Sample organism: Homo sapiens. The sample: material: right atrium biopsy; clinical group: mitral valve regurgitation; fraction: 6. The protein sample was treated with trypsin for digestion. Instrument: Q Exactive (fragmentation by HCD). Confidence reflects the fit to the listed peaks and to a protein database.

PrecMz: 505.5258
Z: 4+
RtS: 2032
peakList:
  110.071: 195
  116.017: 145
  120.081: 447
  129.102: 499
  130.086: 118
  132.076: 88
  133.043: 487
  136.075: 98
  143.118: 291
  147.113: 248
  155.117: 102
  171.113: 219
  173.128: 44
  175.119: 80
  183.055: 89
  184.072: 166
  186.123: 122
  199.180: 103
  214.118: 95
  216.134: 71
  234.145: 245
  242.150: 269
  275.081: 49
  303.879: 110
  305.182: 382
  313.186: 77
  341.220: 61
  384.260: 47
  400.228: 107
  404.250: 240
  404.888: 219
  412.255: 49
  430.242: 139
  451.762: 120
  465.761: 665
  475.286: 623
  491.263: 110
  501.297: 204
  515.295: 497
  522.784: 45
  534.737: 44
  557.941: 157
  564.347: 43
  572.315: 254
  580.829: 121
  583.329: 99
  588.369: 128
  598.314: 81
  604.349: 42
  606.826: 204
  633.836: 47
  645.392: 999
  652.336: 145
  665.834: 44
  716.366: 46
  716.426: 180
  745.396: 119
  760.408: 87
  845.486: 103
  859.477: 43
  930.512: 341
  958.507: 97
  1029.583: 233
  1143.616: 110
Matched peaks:
- y1, 147.113
- y2, 234.145
- y3, 305.182
- y4, 404.250
- y5, 475.286
- y6, 588.369
- y8, 716.426
- b2, 186.123
- b7, 760.408
- b8, 859.477
- b8++, 430.242
- b9, 930.512
- b9++, 465.761
- b10, 1029.583
- b10++, 515.295
- b11, 1143.616
- b11++, 572.315
- b12++, 652.336
- b14++, 716.366
- y1-H2O, 129.102
- y1-NH3, 130.086
- y2-H2O, 216.134
- int. VA-CO, 143.118
- int. VA, 171.113
- int. VN, 214.118
- int. AGI, 242.150
- int. NC(cam), 275.081
- int. AGIA, 313.186
- int. GIAV, 341.220
- Imm-F, 120.081
- Imm-C(cam), 133.043
Rank 1: GKFGRVDVAVNC(cam)AGIAVASK
Estimated confidence: secure
PTMs: carbamidomethylation on C12; Calculated mass: 2018.0731 Da; Source protein: 3-hydroxyacyl-CoA dehydrogenase type-2 (HSD17B10, Q99714); Residues: 80-99; Observed mass: 2018.074 Da; Residues the ladder does not order: G1-K2, F3-D7, A13-G14